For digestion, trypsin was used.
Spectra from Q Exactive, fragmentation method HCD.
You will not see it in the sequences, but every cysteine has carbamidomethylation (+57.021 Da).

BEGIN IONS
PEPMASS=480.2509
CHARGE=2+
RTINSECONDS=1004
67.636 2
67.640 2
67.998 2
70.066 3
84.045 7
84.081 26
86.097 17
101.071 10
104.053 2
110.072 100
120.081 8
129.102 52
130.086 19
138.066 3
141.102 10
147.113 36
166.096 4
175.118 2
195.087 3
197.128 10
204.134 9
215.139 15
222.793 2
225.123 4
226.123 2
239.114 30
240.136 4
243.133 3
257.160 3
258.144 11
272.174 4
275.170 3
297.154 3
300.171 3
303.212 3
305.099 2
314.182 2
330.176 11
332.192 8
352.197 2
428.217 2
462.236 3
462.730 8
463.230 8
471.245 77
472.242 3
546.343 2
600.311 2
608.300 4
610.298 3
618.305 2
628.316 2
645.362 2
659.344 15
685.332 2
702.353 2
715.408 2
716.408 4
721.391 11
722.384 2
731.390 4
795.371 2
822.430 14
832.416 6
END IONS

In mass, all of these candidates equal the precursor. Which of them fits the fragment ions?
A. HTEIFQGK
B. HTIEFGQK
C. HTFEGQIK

Choice B, HTIEFGQK. Match counts for b and y ions: 8 for A, 11 for B and 4 for C.

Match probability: 99%
Peak identities: immonium E-18 84.05, immonium K-17 84.08, immonium L/I 86.10, immonium Q 101.07, immonium H 110.07, immonium F 120.08, y1-18 129.10, y1-17 130.09, y1 147.11, int(TI-18) 197.13, int(TI) 215.14, int(IE-18) 225.12, b2 239.11, y4^2 240.14, int(IE) 243.13, y2-18 257.16, y2-17 258.14, y2 275.17, y3-18 314.18, y3 332.19, b3 352.20, y4-17 462.24, b4-18 463.23, precursor-18^2 471.25, a5 600.31, y5 608.30, b5-18 610.30, b5 628.32, b6 685.33, y6 721.39, b7-18 795.37, y7 822.43